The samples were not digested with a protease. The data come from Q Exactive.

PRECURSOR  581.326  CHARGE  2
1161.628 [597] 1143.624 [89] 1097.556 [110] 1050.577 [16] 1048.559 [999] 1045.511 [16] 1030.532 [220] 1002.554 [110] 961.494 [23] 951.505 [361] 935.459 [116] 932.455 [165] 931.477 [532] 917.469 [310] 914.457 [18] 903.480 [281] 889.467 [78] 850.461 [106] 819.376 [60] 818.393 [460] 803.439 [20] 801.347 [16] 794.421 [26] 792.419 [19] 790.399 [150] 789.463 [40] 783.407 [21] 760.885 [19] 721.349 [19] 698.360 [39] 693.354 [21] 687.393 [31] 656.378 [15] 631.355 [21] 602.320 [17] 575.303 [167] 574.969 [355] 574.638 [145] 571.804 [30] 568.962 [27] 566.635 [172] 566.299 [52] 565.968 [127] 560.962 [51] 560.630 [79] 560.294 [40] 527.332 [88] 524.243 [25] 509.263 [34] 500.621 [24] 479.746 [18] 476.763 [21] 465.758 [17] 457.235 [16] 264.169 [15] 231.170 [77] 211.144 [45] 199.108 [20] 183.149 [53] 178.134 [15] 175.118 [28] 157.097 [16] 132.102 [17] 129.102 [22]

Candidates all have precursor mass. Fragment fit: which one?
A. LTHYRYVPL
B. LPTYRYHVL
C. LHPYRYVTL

Answer: B

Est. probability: 99%
Fragment assignments: 132.102 (y1), 183.149 (a2), 211.144 (b2), 231.170 (y2), 631.355 (b5), 687.393 (y5), 794.421 (b6), 818.393 (internal PTYRYH), 850.461 (y6), 903.480 (a7), 914.457 (b7-NH3), 931.477 (b7), 951.505 (y7), 1048.559 (y8)